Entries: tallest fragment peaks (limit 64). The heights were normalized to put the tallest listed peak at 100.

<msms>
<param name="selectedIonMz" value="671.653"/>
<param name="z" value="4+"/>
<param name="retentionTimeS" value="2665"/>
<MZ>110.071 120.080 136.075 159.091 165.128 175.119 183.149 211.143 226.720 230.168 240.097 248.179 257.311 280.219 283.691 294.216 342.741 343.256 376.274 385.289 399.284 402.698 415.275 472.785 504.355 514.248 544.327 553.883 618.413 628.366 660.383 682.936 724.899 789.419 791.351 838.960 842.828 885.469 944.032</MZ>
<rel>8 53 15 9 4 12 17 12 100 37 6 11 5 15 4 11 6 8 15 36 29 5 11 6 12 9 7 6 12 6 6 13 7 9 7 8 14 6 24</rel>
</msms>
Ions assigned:
mz,ion
175.119,y1
415.275,y5^2
472.785,y6^2
660.383,y9^2
724.899,y10^2
789.419,y11^2
838.960,y12^2
944.032,y14^2
294.216,b1^2
342.741,b2^2
399.284,b3^2
504.355,b5^2
553.883,b6^2
618.413,b7^2
682.936,b8^2
120.080,Imm-F
230.168,tag ion
Shortlist:
#1 [TMT6plex]-K[TMT6plex]PIPLVEEFLDDK[TMT6plex]SPIR - confident, 99%
PTMs: a TMT 6/10/11-plex tag on the N-terminus, a TMT 6/10/11-plex tag on K1 and a TMT 6/10/11-plex tag on K13
Bond coverage: 10 of 16
Observed mass: 2682.583 Da
Order not shown by the fragments: P4-L5, F9-D11, K13-I16

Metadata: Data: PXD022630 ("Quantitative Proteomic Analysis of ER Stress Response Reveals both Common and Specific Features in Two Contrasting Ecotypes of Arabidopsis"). organism=Arabidopsis thaliana. Recorded for this sample: material: whole seedlings. Protease used: trypsin. Mass spectrometer Q Exactive, fragmentation HCD.